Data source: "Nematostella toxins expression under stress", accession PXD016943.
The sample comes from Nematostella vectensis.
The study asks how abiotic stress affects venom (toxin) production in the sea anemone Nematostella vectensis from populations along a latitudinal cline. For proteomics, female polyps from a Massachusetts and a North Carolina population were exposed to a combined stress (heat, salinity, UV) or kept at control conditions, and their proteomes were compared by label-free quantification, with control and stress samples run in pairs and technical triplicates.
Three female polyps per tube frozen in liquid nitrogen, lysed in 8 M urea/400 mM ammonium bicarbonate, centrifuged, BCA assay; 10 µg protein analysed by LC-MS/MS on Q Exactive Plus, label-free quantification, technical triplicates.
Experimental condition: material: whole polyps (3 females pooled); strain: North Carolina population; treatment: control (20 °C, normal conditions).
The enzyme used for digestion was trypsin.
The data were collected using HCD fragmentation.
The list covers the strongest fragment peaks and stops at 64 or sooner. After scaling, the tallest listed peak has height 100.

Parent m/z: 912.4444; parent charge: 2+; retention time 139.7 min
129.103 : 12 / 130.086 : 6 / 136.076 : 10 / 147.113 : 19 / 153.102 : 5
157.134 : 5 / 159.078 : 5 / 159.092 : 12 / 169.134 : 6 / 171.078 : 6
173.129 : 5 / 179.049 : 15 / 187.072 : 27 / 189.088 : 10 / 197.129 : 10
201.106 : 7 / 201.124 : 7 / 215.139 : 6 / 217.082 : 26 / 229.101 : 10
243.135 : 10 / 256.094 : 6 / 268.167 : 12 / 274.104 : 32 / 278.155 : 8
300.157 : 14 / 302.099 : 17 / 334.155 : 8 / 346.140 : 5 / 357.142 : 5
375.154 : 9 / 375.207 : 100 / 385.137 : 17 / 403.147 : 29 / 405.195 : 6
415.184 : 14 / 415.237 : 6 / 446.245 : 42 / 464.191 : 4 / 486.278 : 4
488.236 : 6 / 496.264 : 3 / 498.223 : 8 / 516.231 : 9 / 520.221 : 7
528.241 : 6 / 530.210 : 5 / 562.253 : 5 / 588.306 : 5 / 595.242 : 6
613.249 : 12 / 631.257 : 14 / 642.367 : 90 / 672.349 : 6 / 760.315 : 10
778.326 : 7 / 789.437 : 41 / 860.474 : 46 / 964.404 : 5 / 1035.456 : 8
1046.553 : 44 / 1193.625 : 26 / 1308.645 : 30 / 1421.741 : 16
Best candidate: TDGELDFWAFPVAPMK (0.99)
Modified residues: none
Monoisotopic mass: 1822.8600 Da
Bonds covered: 13 of 15
Protein: Peptidase M14 domain-containing protein (NEMVEDRAFT_v1g199717, A7RNH8)
Order not fixed by the main ion series: T1-D2, P11-V12
Fragment annotation:
147.113: y(1)
278.155: y(2)
375.207: y(3)
446.245: y(4)
642.367: y(6)
789.437: y(7)
860.474: y(8)
1046.553: y(9)
1193.625: y(10)
1308.645: y(11)
1421.741: y(12)
217.082: b(2)
274.104: b(3)
403.147: b(4)
516.231: b(5)
631.257: b(6)
778.326: b(7)
964.404: b(8)
129.103: y(1)-18
130.086: y(1)-17
256.094: b(3)-18
385.137: b(4)-18
498.223: b(5)-18
613.249: b(6)-18
760.315: b(7)-18
189.088: a(2)
375.154: a(4)
488.236: a(5)
159.078: internal GE-28
169.134: internal PV-28
187.072: internal GE
197.129: internal PV
201.106: internal PM-28
215.139: internal EL-28
229.101: internal PM
243.135: internal EL
268.167: internal PVA
300.157: internal GEL
302.099: internal DGE
334.155: internal FW
405.195: internal FWA
415.184: internal DGEL
415.237: internal AFPV
496.264: internal PVAPM
520.221: internal DFWA
159.092: immonium W